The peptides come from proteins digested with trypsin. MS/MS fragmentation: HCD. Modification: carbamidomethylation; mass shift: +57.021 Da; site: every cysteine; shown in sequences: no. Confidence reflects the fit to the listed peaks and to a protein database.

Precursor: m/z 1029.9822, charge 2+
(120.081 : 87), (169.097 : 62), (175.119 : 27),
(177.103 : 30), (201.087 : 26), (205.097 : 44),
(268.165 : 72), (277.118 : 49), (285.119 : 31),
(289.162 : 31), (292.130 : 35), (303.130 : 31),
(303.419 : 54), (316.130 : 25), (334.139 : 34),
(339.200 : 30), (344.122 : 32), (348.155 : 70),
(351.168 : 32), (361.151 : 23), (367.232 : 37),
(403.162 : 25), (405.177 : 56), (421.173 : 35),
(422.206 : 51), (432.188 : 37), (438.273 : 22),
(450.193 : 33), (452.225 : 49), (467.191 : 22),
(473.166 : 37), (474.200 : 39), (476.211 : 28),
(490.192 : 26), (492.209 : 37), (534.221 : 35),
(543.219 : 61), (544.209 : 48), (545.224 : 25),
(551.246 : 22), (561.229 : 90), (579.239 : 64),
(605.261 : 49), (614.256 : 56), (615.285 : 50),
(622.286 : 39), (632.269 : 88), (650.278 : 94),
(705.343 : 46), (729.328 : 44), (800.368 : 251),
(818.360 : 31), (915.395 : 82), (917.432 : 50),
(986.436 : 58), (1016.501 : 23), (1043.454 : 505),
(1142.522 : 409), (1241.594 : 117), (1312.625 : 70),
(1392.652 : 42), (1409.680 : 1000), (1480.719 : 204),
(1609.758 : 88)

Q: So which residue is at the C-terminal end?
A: Arginine [R].

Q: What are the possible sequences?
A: ASSGFEAPAVVGADANYYNR, almost certain, 99%

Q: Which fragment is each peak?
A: 1409.680 = y(13), 1043.454 = y(9), 1142.522 = y(10), 800.368 = y(6), 1480.719 = y(14), 1241.594 = y(11), 650.278 = b(7), 561.229 = b(6)-H2O, 1609.758 = y(15), 632.269 = b(7)-H2O, 120.081 = imm F, 915.395 = y(7), 268.165 = internal-PAV, 1312.625 = y(12), 348.155 = internal-FEA, 579.239 = b(6), 169.097 = internal-AP, 986.436 = y(8), 405.177 = internal-GFEA, 422.206 = a(5), 917.432 = b(10), 615.285 = y(4), 452.225 = y(3), 277.118 = internal-FE, 705.343 = y(13)++, 205.097 = internal-GF, 729.328 = y(5), 1392.652 = y(13)-NH3, 622.286 = a(7), 432.188 = b(5)-H2O, 367.232 = internal-PAVV, 421.173 = internal-SGFE, 292.130 = internal-SGF, 334.139 = internal-GFE, 450.193 = b(5), 303.130 = b(4), 289.162 = y(2), 285.119 = b(4)-H2O, 818.360 = b(9), 177.103 = internal-GF-CO, 339.200 = internal-APAV, 175.119 = y(1), 201.087 = internal-EA, 316.130 = internal-GFE-H2O, 1016.501 = b(11), 551.246 = a(6)

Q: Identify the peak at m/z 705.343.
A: m/z 705.343 represents y(13)++, namely the last 13 residues (PAVVGADANYYNR), charge 2+.

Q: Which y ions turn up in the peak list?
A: y1, y2, y3, y4, y5, y6, y7, y8, y9, y10, y11, y12, y13, y14 and y15.

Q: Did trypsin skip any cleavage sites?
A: There are none.